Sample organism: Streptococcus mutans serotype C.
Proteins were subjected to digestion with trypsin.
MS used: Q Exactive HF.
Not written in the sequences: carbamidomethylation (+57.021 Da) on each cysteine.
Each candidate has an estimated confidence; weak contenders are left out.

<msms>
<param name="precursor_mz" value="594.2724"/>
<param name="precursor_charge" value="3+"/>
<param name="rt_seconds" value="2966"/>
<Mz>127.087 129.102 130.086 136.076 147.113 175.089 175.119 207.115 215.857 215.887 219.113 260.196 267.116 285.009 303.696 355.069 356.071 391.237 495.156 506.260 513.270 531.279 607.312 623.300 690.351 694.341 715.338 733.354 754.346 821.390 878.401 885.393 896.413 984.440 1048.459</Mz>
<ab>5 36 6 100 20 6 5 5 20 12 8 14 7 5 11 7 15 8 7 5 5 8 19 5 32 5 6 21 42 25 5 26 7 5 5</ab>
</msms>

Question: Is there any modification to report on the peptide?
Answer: Yes, the peptide has oxidation on M10.

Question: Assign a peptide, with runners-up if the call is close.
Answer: AMKETTAYMM(+15.99)TDMLK, probability 95%

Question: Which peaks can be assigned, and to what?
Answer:
147.113 y1
260.196 y2
391.237 y3
506.260 y4
607.312 y5
754.346 y6
885.393 y7
1048.459 y8
733.354 b7
896.413 b8
129.102 y1-H2O
130.086 y1-NH3
690.351 y6-CH4SO
821.390 y7-CH4SO
715.338 b7-H2O
878.401 b8-H2O
175.089 a2
495.156 internal-MM(+15.99)TD
136.076 imm. Y

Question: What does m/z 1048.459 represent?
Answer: m/z 1048.459 is y8: the last 8 residues (YMMTDMLK), charge 1+.

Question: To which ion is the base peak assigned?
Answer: m/z 136.076 corresponds to imm. Y, i.e. the immonium ion of tyrosine.